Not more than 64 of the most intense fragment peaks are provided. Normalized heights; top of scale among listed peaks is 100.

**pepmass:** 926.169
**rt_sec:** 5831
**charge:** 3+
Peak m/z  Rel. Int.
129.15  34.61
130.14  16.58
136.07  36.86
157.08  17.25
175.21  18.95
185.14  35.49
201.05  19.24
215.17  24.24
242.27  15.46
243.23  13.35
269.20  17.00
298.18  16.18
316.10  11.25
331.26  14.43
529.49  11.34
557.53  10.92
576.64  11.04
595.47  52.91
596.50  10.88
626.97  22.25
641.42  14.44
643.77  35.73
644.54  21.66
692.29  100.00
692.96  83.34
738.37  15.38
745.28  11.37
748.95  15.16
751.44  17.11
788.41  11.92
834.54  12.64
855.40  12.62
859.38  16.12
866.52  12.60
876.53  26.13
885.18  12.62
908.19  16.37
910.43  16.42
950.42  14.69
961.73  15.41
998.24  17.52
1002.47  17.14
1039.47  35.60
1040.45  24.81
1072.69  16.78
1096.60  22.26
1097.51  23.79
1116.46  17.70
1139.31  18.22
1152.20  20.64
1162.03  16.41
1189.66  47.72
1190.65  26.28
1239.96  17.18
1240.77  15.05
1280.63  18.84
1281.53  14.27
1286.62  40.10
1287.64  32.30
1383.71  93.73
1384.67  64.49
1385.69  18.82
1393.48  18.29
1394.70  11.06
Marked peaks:
ion	m/z
immonium Y	136.07
a2	157.08
b2	185.14
y2	269.20
b3	298.18
y10++	595.47
y11++	643.77
y12++	692.29
y13++	748.95
y6	751.44
b8-NH3	859.38
y7	866.52
b8 or b23-H2O+++	876.53
b9	1039.47
b9 iso1	1040.45
y10	1189.66
b11	1280.63
b11 iso1	1281.53
y11	1286.62
y11 iso1	1287.64
y12	1383.71
y12 iso1	1384.67
Match: LALTEQGYYLQLPPPPEDLLKQHL (prob. 99%)
PTMs: none; Elemental formula: C130H202N30O37; Monoisotopic mass: 2775.4847 Da; Bonds covered: 10 of 23; Precursor neutral mass: 2775.485 Da; Specificity: one end was not made by the enzyme; Order not shown by the fragments: L1-A2, T4-Y9, L10-Q11, P15-E17, L19-Q22, H23-L24

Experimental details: enzyme=trypsin. Measured on Orbitrap Fusion (HCD). Fragment m/z values are accurate only to about 0.5.